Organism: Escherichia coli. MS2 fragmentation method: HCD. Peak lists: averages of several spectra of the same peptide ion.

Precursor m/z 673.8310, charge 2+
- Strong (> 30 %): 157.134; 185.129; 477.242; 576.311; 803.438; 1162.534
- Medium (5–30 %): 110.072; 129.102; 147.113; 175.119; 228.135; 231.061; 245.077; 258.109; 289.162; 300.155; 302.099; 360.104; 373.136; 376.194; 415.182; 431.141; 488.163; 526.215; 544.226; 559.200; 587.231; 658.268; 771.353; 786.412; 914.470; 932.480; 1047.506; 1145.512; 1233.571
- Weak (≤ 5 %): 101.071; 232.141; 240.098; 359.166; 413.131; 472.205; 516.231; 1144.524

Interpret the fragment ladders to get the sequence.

The precursor at m/z 673.8310 with charge 2+ has a neutral mass of 1345.647 Da.

Stepping through the y ions from the C-terminus, beginning from water plus a proton (19.018):
y1 175.119: +156.101 = R
y2 232.141: +57.022 = G
y3 289.162: +57.021 = G
y4 376.194: +87.032 = S
y5 477.242: +101.048 = T
y6 576.311: +99.069 = V
y8 803.438: +227.127 = a gap that fits A + R, or L/I + N, or Q + V (order open)
y9 932.480: +129.042 = E
y10 1047.506: +115.026 = a gap consistent with D
y11 1162.534: +115.028 = D
y12 1233.571: +71.037 = A
Interval from the last y ion to the full peptide (MH+): 113.08 = L/I

The b ladder begins at 1.007 (a proton) and is read from the N-terminus:
b2 185.129: +184.122 = a gap that fits A + L/I (order open)
b3 300.155: +115.026 = D
b4 415.182: +115.027 = a gap consistent with D
b5 544.226: +129.044 = E
b7 771.353: +227.127 = a gap that fits A + R, or L/I + N, or Q + V (order open)

Sequence with mass gaps: LAD[gap 115.027]E[gap 227.127]VTSGGR. Read L as L or I.

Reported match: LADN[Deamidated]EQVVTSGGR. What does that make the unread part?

Gap 115.027 -> N[Deamidated] (115.027)
Gap 227.127 -> QV (227.127)
Calculated mass 1345.647 Da; observed 1345.647 Da.

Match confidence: 0.99
Fragment annotation: 175.119 [y1], 232.141 [y2], 289.162 [y3], 376.194 [y4], 477.242 [y5], 576.311 [y6], 803.438 [y8], 932.480 [y9], 1047.506 [y10], 1162.534 [y11], 1233.571 [y12], 185.129 [b2], 300.155 [b3], 415.182 [b4], 544.226 [b5], 771.353 [b7], 359.166 [y4-NH3], 786.412 [y8-NH3], 914.470 [y9-H2O], 1144.524 [y11-H2O], 1145.512 [y11-NH3], 526.215 [b5-H2O], 157.134 [a2], 516.231 [a5], 228.135 [int QV], 231.061 [int DN[Deamidated]], 240.098 [int EQ-H2O], 245.077 [int N[Deamidated]E], 258.109 [int EQ], 302.099 [int ADN[Deamidated]], 360.104 [int DN[Deamidated]E], 373.136 [int N[Deamidated]EQ], 431.141 [int ADN[Deamidated]E], 472.205 [int N[Deamidated]EQV], 488.163 [int DN[Deamidated]EQ], 101.071 [imm Q]